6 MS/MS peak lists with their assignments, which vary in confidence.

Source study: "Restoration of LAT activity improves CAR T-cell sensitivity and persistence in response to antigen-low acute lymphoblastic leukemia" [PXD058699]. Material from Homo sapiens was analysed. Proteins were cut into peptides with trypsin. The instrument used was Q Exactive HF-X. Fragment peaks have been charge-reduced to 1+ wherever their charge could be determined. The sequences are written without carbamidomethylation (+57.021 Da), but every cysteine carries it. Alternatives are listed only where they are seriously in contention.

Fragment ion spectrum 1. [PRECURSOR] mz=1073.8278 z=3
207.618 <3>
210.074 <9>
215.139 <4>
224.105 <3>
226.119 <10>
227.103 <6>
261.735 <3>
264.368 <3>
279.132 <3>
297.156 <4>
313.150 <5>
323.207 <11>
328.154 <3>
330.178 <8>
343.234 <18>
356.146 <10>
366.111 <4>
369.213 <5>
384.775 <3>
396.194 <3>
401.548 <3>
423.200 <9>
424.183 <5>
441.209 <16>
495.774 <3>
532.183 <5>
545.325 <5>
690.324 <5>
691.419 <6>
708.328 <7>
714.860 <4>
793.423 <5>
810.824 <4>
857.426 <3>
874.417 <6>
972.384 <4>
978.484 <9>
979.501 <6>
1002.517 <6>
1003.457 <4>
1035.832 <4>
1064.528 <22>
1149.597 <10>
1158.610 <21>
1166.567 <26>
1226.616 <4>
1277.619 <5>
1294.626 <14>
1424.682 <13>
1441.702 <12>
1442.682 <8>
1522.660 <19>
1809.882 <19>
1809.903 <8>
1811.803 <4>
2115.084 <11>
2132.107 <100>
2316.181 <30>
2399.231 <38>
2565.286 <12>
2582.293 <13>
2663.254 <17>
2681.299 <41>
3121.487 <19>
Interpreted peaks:
m/z 343.23: y3 +PVK
m/z 793.42: y7
m/z 978.48: y9 +AN
m/z 1166.57: y11 +TS
m/z 1294.63: y12 +Q
m/z 1441.70: y13 +F
m/z 1809.90: y17
m/z 2132.11: y20 +PPK
m/z 2316.18: y22 +PS
m/z 1158.61: y22++
m/z 2681.30: y25 +PST(ph)
m/z 1277.62: y12-NH3
m/z 1424.68: y13-NH3
m/z 2115.08: y20-NH3
m/z 1149.60: y22-H2O++
m/z 2399.23: y23-H3PO4
m/z 2663.25: y25-H2O
m/z 226.12: b3-H2O
m/z 313.15: b4-H3PO4
m/z 441.21: b5-H3PO4
m/z 227.10: internal EP
m/z 323.21: internal PPK
m/z 369.21: internal PTGI
Top hit: GSVS(ph)QPST(ph)PSPPKPTGIFQTSANSSFEPVK (long shot); GSVSQPST(ph)PS(ph)PPKPTGIFQTSANSSFEPVK (long shot); GS(ph)VSQPST(ph)PSPPKPTGIFQTSANSSFEPVK (long shot); GSVS(ph)QPS(ph)TPSPPKPTGIFQTSANSSFEPVK (long shot)
The peaks do not settle the modification site.

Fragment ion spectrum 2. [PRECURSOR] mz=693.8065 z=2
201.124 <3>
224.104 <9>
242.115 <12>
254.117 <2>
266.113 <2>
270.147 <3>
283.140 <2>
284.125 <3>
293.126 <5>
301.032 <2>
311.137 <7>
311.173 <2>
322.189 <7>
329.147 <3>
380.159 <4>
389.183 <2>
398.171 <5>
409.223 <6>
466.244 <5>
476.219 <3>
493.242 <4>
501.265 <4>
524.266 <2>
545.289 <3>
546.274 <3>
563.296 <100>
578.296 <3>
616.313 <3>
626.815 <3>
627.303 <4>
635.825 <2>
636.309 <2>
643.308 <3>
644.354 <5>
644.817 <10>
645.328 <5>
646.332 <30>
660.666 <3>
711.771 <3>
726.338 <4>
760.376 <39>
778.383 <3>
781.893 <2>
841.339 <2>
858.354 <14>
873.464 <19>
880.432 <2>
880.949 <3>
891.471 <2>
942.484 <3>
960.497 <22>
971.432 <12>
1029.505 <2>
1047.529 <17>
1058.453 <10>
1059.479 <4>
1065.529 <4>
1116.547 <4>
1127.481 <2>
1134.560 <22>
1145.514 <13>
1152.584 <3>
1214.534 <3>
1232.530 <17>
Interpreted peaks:
m/z 322.19: y2 +FR
m/z 409.22: y3 +S
m/z 466.24: y4 +G
m/z 563.30: y5 +P
m/z 858.35: y7 +NT(ph)
m/z 971.43: y8 +L
m/z 1145.51: y10 +SS
m/z 1232.53: y11 +S
m/z 242.12: b3 +GPS
m/z 329.15: b4 +S
m/z 643.31: b7 +SLN
m/z 545.29: y5-H2O
m/z 546.27: y5-NH3
m/z 646.33: y6-H3PO4
m/z 760.38: y7-H3PO4
m/z 873.46: y8-H3PO4
m/z 960.50: y9-H3PO4
m/z 1047.53: y10-H3PO4
m/z 524.27: y10-H3PO4++
m/z 1134.56: y11-H3PO4
m/z 1214.53: y11-H2O
m/z 616.31: y12-H3PO4++
m/z 224.10: b3-H2O
m/z 311.14: b4-H2O
m/z 398.17: b5-H2O
m/z 726.34: b8-H3PO4
m/z 644.82: precursor-H3PO4++
m/z 201.12: internal SL
m/z 389.18: internal PGSF
Top hit: GPSSSLNT(ph)PGSFR (near certain)
Source protein: Nuclear distribution protein nudE homolog 1 (NDE1, Q9NXR1)

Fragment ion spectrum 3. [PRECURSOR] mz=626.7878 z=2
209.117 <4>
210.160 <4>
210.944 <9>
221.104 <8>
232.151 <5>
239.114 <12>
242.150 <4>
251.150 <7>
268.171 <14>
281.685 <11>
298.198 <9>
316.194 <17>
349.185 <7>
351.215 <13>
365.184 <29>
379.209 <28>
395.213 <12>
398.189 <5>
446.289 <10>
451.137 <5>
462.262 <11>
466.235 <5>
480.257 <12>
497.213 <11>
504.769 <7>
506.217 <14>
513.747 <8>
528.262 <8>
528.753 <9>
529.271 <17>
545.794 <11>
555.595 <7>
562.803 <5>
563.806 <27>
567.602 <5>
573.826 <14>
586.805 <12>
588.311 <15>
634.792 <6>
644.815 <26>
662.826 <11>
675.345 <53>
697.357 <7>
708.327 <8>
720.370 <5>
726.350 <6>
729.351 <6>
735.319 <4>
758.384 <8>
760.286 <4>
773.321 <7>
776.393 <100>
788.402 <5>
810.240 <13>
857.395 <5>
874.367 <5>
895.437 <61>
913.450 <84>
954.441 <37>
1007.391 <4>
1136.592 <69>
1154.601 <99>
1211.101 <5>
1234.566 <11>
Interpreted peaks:
m/z 349.19: y3 +SSR
m/z 773.32: y7
m/z 874.37: y8 +T
m/z 506.22: y9++ +H
m/z 242.15: b3 +AGI
m/z 379.21: b4 +H
m/z 480.26: b5 +T
m/z 588.31: y6-H3PO4
m/z 675.35: y7-H3PO4
m/z 776.39: y8-H3PO4
m/z 913.45: y9-H3PO4
m/z 497.21: y9-H2O++
m/z 351.22: a4
Top hit: AGIHTSGS(ph)LSSR (likely); AGIHTS(ph)GSLSSR (long shot)
The peaks do not settle the modification site.
Source protein: Protein Aster-A (GRAMD1A, Q96CP6)

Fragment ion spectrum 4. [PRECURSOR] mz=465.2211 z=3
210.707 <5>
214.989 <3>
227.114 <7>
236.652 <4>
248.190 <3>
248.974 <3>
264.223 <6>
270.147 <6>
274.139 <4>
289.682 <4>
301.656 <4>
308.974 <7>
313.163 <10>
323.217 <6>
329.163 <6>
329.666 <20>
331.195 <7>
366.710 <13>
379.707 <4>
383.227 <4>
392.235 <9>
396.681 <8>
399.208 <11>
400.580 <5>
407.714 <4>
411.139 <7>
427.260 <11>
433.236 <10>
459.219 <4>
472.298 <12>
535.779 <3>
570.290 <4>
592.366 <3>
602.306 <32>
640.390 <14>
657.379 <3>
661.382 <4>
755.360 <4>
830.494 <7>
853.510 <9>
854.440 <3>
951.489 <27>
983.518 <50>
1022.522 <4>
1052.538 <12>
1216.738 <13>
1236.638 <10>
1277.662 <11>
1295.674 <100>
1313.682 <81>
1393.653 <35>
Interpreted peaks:
m/z 602.31: y5
m/z 301.66: y5++
m/z 379.71: y6++ +R
m/z 983.52: y8 +PQ
m/z 411.14: b3 +SRS(ph)
m/z 396.68: b6++ +PQR
m/z 1052.54: y9-H3PO4
m/z 227.11: b2-NH3
m/z 313.16: b3-H3PO4
m/z 459.22: precursor-H2O+++
m/z 1393.65: precursor
Top hit: SRS(ph)PQRPGWSR (very likely)
Source protein: Serine/arginine repetitive matrix protein 2 (SRRM2, Q9UQ35)

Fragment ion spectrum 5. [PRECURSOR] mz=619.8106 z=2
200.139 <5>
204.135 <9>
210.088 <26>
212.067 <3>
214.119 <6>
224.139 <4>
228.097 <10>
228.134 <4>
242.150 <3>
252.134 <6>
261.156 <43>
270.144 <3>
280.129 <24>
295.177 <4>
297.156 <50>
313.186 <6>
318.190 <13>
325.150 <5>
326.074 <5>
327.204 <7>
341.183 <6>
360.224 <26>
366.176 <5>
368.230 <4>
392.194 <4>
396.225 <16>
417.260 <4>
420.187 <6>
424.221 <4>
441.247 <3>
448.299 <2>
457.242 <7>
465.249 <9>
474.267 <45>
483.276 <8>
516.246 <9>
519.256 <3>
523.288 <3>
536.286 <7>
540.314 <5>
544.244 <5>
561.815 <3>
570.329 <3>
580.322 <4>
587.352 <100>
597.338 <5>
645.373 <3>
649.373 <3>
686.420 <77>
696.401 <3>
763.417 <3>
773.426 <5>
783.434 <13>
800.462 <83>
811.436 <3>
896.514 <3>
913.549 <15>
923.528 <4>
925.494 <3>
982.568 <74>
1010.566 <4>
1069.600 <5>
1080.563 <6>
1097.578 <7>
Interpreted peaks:
m/z 204.14: y2 +GK
m/z 261.16: y3 +G
m/z 360.22: y4 +V
m/z 474.27: y5 +N
m/z 587.35: y6 +L
m/z 686.42: y7 +V
m/z 800.46: y8 +N
m/z 913.55: y9 +L
m/z 326.07: b3 +ASS(ph)
m/z 457.24: y5-NH3
m/z 570.33: y6-NH3
m/z 783.43: y8-NH3
m/z 896.51: y9-NH3
m/z 982.57: y10-H3PO4
m/z 1069.60: y11-H3PO4
m/z 228.10: b3-H3PO4
m/z 341.18: b4-H3PO4
m/z 200.14: internal LN-CO
m/z 214.12: internal NV
m/z 228.13: internal LN
m/z 327.20: internal LNV
m/z 441.25: internal NVLN
Top hit: ASS(ph)LNVLNVGGK (likely); AS(ph)SLNVLNVGGK (long shot)
The peaks do not settle the modification site.

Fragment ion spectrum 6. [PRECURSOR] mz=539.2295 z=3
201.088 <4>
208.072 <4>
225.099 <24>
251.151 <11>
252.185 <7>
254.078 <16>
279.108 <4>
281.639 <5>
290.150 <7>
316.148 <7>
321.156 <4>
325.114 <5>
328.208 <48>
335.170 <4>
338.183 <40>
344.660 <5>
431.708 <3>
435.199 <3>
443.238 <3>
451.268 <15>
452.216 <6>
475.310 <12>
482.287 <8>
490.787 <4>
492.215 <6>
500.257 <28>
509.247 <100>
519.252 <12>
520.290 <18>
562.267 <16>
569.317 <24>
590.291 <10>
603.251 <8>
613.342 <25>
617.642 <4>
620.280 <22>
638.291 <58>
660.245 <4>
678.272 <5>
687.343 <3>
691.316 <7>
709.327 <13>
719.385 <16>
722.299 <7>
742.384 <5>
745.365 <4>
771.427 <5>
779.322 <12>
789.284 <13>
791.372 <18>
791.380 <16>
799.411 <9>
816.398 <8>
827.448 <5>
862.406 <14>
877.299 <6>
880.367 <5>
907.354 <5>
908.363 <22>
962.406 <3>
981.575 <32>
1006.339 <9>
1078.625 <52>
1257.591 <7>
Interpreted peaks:
m/z 509.25: y4
m/z 638.29: y5 +E
m/z 709.33: y6 +A
m/z 225.10: b2 +SH
m/z 338.18: b3 +L
m/z 451.27: b4 +L
m/z 907.35: b8
m/z 321.16: y2-NH3
m/z 435.20: y3-NH3
m/z 620.28: y5-H2O
m/z 691.32: y6-H2O
m/z 520.29: b5-H3PO4
Top hit: SHLLS(ph)SSDAEGNYR (toss-up); SHLLSS(ph)SDAEGNYR (long shot); SHLLSSS(ph)DAEGNYR (long shot)
The peaks do not settle the modification site.
Source protein: Nucleosome-remodeling factor subunit BPTF (BPTF, Q12830)